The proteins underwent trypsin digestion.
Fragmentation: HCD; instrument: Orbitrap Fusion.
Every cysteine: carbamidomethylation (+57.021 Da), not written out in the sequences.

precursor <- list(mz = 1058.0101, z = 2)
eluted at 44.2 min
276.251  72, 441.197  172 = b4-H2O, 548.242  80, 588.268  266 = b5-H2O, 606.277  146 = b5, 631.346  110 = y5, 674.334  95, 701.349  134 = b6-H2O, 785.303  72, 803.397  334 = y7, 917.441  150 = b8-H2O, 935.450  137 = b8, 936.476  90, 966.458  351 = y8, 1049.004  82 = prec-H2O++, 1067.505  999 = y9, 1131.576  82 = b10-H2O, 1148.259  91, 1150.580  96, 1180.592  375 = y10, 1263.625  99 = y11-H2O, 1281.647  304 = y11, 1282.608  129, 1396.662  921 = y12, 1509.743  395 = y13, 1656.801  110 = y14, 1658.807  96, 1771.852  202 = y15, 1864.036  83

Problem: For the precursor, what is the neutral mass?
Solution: Subtract 1.00728 from the m/z and multiply the result by 2: 2114.006 Da.

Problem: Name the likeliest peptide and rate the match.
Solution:
1. ETIDFIDTITYGDIDEVR	confident